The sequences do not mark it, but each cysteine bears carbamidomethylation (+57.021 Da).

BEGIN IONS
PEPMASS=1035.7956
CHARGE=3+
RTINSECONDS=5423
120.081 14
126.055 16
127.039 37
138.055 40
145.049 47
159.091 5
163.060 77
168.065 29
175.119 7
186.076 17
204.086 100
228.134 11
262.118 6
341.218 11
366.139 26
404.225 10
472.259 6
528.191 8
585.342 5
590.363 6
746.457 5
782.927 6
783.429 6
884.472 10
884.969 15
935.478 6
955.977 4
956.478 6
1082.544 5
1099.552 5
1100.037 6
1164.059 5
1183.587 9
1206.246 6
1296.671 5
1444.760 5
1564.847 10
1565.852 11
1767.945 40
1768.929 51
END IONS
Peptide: LNLMLTFTN[Glycan:HexNAc2Hex7]ITQR (90%)
Modifications: an N-glycan of composition HexNAc2Hex7 on N9; Formula: C127H213N21O65S; Bond coverage: 6 of 12; Stretches of unproven order: L1-N2, T6-I10, T11-Q12
Peak labels:
ion	m/z
Imm-F	120.081
HexNAc fragment	138.055
HexNAc-2H2O	168.065
y1	175.119
HexNAc-H2O	186.076
HexNAc	204.086
b2	228.134
b3	341.218
HexHexNAc	366.139
y3	404.225
b4	472.259
Hex2HexNAc	528.191
b5	585.342
Y0^2	782.927
Y0^2 iso1	783.429
Y1^2	884.472
Y1^2 iso1	884.969
Y0	1564.847
Y0 iso1	1565.852

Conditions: Sample details: material: tempeh; extract: SDS lysate, S-Trap tryptic peptides. Enzyme used for proteolysis: trypsin. Recorded with HCD fragmentation (instrument: Orbitrap Exploris 480).